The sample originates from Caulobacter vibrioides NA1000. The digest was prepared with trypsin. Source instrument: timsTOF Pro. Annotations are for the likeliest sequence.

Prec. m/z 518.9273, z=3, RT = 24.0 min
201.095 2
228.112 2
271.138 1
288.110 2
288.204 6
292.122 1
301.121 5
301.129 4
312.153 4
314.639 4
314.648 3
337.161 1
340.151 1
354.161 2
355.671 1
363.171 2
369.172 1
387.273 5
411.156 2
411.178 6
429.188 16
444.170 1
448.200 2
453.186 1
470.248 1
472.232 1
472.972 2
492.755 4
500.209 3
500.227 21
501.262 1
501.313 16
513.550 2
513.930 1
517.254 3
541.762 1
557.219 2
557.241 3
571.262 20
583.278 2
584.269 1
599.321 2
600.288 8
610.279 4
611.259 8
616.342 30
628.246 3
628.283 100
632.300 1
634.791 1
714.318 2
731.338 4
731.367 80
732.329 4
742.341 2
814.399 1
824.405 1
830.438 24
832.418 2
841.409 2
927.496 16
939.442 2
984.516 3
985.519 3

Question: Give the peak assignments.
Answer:
- b6, 628.28
- y6, 731.37
- y5, 616.34
- y7, 830.44
- b4, 500.23
- b5, 571.26
- y8, 927.50
- b3, 429.19
- y4, 501.31
- a6, 600.29
- b6-NH3, 611.26
- b3-H2O, 411.18
- y2, 288.20
- y3, 387.27
- b2, 301.13
- y9^2, 492.76
- PVD internal, 312.15
- b6-H2O, 610.28
- y9 13C, 985.52
- b6^2, 314.65
- y9, 984.52
- b9, 939.44
- y5-NH3, 599.32
- b7^2, 363.17
- b7-H2O^2, 354.16
- VDDN internal, 444.17
- a4, 472.23
- b8, 824.41

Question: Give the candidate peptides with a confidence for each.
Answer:
* HYQAAGPVDDNVLR (0.99)

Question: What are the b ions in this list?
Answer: b2, b3, b4, b5, b6, b7, b8 and b9.

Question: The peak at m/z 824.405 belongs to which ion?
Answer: The identity of the m/z 824.405 peak is b8: the first 8 residues (HYQAAGPV), charge 1+.